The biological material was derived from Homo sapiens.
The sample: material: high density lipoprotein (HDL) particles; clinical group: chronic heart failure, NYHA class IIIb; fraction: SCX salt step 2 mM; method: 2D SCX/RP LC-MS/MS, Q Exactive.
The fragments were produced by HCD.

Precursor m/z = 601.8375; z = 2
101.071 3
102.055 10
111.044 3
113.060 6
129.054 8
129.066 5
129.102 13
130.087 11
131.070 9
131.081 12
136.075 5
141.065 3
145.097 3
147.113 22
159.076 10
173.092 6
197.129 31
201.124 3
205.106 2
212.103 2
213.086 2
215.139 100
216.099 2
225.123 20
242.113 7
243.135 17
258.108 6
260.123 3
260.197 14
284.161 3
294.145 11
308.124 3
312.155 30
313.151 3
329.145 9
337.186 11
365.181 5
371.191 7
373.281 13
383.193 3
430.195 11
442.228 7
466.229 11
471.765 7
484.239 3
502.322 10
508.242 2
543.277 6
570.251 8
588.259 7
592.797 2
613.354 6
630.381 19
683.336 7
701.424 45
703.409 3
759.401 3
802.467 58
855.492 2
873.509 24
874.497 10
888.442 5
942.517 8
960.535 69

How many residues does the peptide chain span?
Residues: 11.

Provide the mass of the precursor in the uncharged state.
Neutral mass = 2 × (m/z − 1.00728) = 1201.660 Da.

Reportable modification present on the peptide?
None to report.

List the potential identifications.
ELSATAQEIIK
P(correct): 0.99

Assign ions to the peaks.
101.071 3 imm Q
102.055 10 a1
111.044 3 ?
113.060 6 ?
129.054 8 ?
129.066 5 ?
129.102 13 y1-H2O
130.087 11 y1-NH3
131.070 9 ?
131.081 12 int SA-CO
136.075 5 ?
141.065 3 int SA-H2O
145.097 3 int AT-CO
147.113 22 y1
159.076 10 int SA
173.092 6 int AT
197.129 31 ?
201.124 3 int LS
205.106 2 ?
212.103 2 ?
213.086 2 ?
215.139 100 a2
216.099 2 ?
225.123 20 b2-H2O
242.113 7 int SAT-H2O
243.135 17 b2
258.108 6 int QE
260.123 3 int SAT
260.197 14 y2
284.161 3 ?
294.145 11 ?
308.124 3 ?
312.155 30 b3-H2O
313.151 3 ?
329.145 9 int AQE
337.186 11 ?
365.181 5 ?
371.191 7 int QEI
373.281 13 y3
383.193 3 b4-H2O
430.195 11 int TAQE
442.228 7 int AQEI
466.229 11 ?
471.765 7 y9-H2O^2
484.239 3 b5-H2O
502.322 10 y4
508.242 2 ?
543.277 6 ?
570.251 8 ?
588.259 7 ?
592.797 2 ?
613.354 6 y5-NH3
630.381 19 y5
683.336 7 b7-H2O
701.424 45 y6
703.409 3 ?
759.401 3 ?
802.467 58 y7
855.492 2 y8-H2O
873.509 24 y8
874.497 10 ?
888.442 5 ?
942.517 8 y9-H2O
960.535 69 y9

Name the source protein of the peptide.
Apolipoprotein B-100 (APOB, P04114), residues 4468 to 4478.

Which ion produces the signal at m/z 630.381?
For m/z 630.381, the assignment is y5: the last 5 residues (QEIIK), charge 1+.